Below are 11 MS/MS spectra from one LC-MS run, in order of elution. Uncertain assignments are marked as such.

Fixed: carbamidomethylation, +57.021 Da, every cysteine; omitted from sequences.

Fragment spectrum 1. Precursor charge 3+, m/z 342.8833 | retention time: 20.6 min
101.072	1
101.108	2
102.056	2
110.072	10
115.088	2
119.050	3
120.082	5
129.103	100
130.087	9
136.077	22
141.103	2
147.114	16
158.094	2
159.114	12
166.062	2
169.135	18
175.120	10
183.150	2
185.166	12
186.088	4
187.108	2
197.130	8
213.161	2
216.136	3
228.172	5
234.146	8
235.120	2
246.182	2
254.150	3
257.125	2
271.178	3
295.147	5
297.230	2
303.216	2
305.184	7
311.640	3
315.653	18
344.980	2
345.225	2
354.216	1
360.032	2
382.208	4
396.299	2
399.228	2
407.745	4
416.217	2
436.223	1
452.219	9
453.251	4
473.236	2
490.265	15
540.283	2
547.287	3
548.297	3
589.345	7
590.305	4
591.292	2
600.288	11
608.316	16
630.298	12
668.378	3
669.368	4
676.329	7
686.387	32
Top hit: IVKPVGQASK (firm)
Intensity explained: 50%
Annotation: imm. Q (101.072) | imm. K (101.108) | y1-H2O (129.103) | y1-NH3 (130.087) | y1 (147.114) | a2 (185.166) | b2 (213.161) | y2-H2O (216.136) | y2 (234.146) | int(PVG) (254.150) | int(GQA) (257.125) | y3 (305.184) | int(PVGQ) (382.208) | y8-NH3++ (399.228) | y8++ (407.745) | y4-NH3 (416.217) | int(PVGQA) (453.251) | y5-NH3 (473.236) | y5 (490.265) | int(PVGQAS) (540.283) | y7-H2O (668.378) | y7 (686.387)

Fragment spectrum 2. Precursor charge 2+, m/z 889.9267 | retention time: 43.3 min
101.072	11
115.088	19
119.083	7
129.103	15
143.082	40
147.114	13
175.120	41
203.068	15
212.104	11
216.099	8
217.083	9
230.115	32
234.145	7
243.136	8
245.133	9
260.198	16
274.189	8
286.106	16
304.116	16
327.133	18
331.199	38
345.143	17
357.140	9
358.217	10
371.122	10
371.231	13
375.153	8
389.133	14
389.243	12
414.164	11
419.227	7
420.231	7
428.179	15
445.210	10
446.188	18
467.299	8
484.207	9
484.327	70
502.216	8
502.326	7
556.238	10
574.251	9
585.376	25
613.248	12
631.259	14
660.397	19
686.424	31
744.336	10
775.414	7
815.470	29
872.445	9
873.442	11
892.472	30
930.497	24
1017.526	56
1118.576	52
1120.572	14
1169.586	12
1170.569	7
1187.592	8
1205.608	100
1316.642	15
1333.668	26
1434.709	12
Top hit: unidentified

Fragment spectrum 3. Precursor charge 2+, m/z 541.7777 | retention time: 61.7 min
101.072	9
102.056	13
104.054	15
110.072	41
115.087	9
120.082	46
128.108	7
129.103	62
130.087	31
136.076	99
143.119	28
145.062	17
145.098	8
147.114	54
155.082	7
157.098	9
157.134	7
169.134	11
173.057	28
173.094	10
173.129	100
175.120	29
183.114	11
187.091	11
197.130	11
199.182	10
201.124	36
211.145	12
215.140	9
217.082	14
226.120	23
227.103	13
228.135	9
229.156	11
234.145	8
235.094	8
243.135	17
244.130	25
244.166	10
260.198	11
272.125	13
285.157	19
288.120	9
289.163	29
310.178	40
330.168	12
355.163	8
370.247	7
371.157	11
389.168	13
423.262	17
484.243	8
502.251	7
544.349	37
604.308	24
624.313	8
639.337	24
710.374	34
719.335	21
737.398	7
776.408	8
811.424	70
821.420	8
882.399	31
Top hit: GDPRRPDNR (speculative); LTESNDYLK (speculative)
Annotation (top candidate): a2 (145.062) | b2 (173.057) | y1 (175.120) | y2 (289.163) | y5-H2O (639.337)

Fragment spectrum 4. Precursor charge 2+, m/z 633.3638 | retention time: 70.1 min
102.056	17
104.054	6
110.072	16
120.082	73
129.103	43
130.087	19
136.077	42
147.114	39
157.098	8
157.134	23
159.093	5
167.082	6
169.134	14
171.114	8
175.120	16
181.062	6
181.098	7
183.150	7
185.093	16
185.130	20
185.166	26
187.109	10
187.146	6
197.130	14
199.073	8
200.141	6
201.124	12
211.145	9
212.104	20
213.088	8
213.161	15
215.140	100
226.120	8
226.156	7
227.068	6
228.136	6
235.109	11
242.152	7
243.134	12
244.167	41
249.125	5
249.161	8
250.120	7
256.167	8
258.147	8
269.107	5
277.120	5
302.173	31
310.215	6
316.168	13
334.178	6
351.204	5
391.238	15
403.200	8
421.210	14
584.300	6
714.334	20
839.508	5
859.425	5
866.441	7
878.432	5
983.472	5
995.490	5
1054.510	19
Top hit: unassigned

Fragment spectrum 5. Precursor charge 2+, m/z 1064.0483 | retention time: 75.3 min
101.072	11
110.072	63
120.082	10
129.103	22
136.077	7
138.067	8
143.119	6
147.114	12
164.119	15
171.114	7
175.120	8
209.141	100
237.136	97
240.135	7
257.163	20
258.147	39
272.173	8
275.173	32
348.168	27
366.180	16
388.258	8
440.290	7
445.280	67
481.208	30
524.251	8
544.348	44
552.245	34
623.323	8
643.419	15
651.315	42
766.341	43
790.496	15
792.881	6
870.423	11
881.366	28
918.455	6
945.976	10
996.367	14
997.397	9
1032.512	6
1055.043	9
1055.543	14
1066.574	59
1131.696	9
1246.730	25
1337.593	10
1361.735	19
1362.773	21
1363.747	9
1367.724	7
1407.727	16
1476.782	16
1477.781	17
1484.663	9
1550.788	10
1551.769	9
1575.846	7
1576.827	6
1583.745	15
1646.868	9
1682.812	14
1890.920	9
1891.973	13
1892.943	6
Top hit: no peptide assigned

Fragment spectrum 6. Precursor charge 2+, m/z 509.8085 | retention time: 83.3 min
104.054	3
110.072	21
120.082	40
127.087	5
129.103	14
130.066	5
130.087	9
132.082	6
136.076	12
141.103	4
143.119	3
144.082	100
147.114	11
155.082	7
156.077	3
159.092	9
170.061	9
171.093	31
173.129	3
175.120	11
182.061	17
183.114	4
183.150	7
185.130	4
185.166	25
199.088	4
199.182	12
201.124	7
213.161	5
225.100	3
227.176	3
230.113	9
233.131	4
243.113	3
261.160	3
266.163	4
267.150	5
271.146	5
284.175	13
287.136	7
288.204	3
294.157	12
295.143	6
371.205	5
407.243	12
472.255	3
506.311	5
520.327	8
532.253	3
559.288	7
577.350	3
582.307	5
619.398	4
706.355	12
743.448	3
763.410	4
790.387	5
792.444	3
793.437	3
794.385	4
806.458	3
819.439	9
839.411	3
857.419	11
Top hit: unknown

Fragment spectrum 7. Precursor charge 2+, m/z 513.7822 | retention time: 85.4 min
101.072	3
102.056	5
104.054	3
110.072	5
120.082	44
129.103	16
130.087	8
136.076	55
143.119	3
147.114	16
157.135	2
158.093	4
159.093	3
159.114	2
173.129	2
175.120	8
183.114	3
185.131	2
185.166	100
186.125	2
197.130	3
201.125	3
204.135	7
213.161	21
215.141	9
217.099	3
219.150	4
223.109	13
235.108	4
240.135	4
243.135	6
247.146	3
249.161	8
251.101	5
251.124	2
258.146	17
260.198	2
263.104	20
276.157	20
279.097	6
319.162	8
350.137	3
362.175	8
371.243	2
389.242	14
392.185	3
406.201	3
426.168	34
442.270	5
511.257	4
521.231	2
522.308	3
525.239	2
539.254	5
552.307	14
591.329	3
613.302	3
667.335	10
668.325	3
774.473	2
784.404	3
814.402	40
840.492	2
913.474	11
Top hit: IVFDYIEK (firm)
Intensity explained: 79%
Annotation: imm. E (102.056) | imm. F (120.082) | y1-H2O (129.103) | y1-NH3 (130.087) | imm. Y (136.076) | y1 (147.114) | a2 (185.166) | b2 (213.161) | int(IE-CO) (215.141) | int(VF-CO) (219.150) | int(FD-CO) (235.108) | int(IE) (243.135) | int(VF) (247.146) | y2-H2O (258.146) | int(FD) (263.104) | y2 (276.157) | int(DY) (279.097) | int(VFD) (362.175) | y3 (389.242) | int(DYI) (392.185) | int(YIE) (406.201) | int(FDY) (426.168) | int(DYIE) (521.231) | int(VFDY) (525.239) | int(FDYI) (539.254) | y4 (552.307) | y5 (667.335) | y6 (814.402) | y7 (913.474)

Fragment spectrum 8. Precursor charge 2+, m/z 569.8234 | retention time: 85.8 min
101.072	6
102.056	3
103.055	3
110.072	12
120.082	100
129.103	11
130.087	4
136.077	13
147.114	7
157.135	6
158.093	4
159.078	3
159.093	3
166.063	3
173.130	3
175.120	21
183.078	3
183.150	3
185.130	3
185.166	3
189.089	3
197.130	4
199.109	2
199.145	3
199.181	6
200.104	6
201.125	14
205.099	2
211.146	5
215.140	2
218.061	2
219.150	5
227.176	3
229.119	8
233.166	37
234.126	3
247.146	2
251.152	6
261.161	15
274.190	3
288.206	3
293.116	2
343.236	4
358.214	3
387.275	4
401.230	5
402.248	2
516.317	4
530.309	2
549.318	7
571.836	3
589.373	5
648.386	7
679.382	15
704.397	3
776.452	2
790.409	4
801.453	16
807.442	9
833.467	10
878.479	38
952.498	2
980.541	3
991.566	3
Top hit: FIAIDFEKR (speculative)
Annotation: imm. E (102.056) | imm. F (120.082) | int(IA-CO) (157.135) | y1-NH3 (158.093) | y1 (175.120) | int(IA) (185.130) | int(ID-CO) (201.125) | int(ID) (229.119) | a2 (233.166) | b2 (261.161) | y6-NH3 (790.409) | y6 (807.442) | y7 (878.479) | y8 (991.566)

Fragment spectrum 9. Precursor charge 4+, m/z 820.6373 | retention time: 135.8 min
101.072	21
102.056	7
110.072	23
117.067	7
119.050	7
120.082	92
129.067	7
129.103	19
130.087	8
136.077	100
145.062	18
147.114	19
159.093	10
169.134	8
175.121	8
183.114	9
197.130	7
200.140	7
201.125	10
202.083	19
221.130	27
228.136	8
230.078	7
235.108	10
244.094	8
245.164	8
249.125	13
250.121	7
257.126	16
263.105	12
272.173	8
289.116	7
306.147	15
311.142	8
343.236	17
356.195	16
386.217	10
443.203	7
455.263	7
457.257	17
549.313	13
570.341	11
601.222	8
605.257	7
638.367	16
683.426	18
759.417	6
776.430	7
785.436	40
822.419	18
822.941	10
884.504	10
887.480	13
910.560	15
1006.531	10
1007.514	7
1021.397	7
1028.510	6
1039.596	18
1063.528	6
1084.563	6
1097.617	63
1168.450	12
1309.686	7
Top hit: not identified

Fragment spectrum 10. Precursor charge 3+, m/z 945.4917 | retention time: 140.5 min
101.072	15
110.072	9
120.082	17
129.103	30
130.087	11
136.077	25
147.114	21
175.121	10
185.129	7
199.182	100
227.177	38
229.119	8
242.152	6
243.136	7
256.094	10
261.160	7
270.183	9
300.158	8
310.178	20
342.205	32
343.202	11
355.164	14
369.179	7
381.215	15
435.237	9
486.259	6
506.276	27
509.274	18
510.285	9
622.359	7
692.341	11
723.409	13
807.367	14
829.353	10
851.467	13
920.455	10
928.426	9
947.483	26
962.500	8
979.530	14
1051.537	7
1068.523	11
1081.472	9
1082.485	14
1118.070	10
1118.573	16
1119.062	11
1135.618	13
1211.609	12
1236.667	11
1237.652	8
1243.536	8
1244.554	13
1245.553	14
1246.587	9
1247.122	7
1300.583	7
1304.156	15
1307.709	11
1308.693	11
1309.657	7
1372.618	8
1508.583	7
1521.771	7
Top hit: unassigned
Several fragments fit a peptide of similar m/z: LLDASVVGQEHYDVATGVQQTLQAYK (3+), giving y1 (147.114) | b2 (227.177) | y2 (310.178) | b3 (342.205) | y3 (381.215) | y4 (509.274) | y5 (622.359) | y7 (851.467) | y10 (1135.618)

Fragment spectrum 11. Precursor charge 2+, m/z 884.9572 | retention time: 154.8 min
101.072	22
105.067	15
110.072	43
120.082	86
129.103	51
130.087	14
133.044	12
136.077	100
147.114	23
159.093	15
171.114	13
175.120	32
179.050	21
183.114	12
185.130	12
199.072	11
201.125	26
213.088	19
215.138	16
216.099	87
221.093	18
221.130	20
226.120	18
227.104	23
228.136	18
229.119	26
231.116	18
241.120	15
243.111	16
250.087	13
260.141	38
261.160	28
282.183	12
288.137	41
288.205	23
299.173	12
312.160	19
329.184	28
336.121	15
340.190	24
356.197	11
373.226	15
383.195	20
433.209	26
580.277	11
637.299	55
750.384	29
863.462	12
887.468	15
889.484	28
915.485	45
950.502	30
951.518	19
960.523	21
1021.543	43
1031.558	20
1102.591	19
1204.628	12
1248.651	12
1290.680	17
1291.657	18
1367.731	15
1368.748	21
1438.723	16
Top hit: unidentified

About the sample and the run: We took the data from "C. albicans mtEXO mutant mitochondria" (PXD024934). Species of origin: Candida albicans. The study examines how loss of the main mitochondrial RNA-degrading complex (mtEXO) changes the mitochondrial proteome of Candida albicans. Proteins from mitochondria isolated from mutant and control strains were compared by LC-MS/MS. Sample details: material: isolated mitochondria; extract: FASP trypsin digest. enzyme=trypsin. These are HCD spectra acquired on LTQ Orbitrap Elite.